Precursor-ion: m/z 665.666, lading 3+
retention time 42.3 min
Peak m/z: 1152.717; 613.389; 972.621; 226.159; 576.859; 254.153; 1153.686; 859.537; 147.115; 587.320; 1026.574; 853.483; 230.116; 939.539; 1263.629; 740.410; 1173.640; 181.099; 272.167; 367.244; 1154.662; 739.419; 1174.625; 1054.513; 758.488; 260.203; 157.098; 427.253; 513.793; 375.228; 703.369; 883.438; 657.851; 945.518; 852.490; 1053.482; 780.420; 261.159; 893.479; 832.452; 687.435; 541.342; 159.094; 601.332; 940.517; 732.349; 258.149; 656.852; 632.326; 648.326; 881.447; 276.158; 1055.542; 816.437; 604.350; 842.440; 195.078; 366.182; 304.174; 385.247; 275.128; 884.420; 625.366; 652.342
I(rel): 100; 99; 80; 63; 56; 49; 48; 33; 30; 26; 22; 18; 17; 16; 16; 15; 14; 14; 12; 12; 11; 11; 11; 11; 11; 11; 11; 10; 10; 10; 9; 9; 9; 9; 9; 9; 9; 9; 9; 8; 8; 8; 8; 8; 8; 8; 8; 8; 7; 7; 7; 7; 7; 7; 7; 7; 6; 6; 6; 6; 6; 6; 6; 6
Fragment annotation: 147.115 -> y1 +K | 261.159 -> y2 +N | 1053.482 -> y8 | 1263.629 -> y10 +PI | 632.326 -> y10²⁺ | 883.438 -> y14²⁺ | 230.116 -> b2 +TQ | 732.349 -> b6 | 159.094 -> immonium W
Likeliest peptide: TQEVHHPIC(cam)AFWDLNK 0.90
Modifications: carbamidomethylation on C9
Molecular formula: C90H131N25O25S
Theoretical neutral mass: 1993.9469 Da
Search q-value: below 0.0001
Protein match: Adhesion G-protein coupled receptor G6 (ADGRG6, Q86SQ4)
Taxon: Homo sapiens
Order not fixed by the main ion series: T1-Q2, E3-H6, P7-I8, C9-L14

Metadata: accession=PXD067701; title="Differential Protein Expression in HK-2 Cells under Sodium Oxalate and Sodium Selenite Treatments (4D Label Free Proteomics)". This one is from Homo sapiens. Conditions of this sample: strain: HK-2; material: cells. Protein digestion was performed with trypsin. Spectra from Q Exactive, fragmentation method HCD.